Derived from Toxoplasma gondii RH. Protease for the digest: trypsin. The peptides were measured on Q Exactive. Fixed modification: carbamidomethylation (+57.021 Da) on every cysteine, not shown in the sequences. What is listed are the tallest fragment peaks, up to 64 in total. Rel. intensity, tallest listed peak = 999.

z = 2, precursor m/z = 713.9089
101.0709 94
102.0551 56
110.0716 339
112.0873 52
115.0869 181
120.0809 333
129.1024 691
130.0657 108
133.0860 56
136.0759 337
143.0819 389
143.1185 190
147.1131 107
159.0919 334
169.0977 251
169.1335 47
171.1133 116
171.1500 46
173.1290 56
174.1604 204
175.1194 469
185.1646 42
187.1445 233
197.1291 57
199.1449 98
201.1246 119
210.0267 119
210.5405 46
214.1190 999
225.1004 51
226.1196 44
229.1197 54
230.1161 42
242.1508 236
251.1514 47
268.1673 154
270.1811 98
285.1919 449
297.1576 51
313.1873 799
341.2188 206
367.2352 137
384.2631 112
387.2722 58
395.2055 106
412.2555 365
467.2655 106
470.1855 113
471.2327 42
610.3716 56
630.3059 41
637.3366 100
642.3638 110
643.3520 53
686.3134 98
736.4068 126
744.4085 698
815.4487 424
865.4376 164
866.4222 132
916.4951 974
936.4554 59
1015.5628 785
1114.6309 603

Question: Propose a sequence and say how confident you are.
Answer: AAAVVVTAPMELVR
Certainty: confident, 99%
Could also be: -

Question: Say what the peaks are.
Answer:
y1	175.1194
y3	387.2722
y6	744.4085
y7	815.4487
y8	916.4951
y9	1015.5628
y10	1114.6309
b2	143.0819
b3	214.1190
b4	313.1873
b5	412.2555
a2	115.0869
a4	285.1919
a5	384.2631
AV-CO internal	143.1185
AP internal	169.0977
AV internal	171.1133
VV-CO internal	171.1500
VT-CO internal	173.1290
VV internal	199.1449
VT internal	201.1246
AAV internal	242.1508
AVV internal	270.1811
AAVV internal	341.2188
immonium E	102.0551
immonium R-NH3	112.0873

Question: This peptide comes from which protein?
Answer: Carrier superfamily protein (BN1205_003460, B6KH56), residues 102 to 115.

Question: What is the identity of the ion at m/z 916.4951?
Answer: The peak at m/z 916.4951 belongs to y8, i.e. the last 8 residues (TAPMELVR), charge 1+.

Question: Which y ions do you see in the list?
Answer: y1, y3, y6, y7, y8, y9 and y10.